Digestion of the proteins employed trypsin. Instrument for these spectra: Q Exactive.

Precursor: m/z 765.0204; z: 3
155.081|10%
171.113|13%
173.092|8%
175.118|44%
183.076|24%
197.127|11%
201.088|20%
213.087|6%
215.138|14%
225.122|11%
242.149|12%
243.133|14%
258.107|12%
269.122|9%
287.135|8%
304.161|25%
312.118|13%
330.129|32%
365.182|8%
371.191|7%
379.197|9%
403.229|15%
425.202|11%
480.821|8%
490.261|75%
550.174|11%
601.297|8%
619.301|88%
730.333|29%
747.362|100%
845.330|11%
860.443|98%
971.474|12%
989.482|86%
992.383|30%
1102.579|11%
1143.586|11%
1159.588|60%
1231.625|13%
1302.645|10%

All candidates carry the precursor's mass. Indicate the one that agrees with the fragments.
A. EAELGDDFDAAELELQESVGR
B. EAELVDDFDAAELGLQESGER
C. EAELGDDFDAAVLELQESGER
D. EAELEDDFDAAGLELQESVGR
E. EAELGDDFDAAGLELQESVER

EAELGDDFDAAGLELQESVER, option E. In terms of matched b and y ions, the counts are 5 for A, 4 for B, 6 for C, 3 for D and 13 for E.

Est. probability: 0.99
Fragment annotation: 175.118 -> y1 +R; 304.161 -> y2 +E; 403.229 -> y3 +V; 490.261 -> y4 +S; 619.301 -> y5 +E; 747.362 -> y6 +Q; 860.443 -> y7 +L; 989.482 -> y8 +E; 1102.579 -> y9 +L; 1159.588 -> y10 +G; 201.088 -> b2 +EA; 330.129 -> b3 +E; 992.383 -> b9; 287.135 -> y2-NH3; 601.297 -> y5-H2O; 730.333 -> y6-NH3; 365.182 -> y6-H2O(2+); 971.474 -> y8-H2O; 183.076 -> b2-H2O; 312.118 -> b3-H2O; 425.202 -> b4-H2O; 173.092 -> a2; 171.113 -> internal-LG; 215.138 -> internal-EL-CO; 225.122 -> internal-EL-H2O; 242.149 -> internal-LQ; 243.133 -> internal-EL; 258.107 -> internal-QE; 371.191 -> internal-ELQ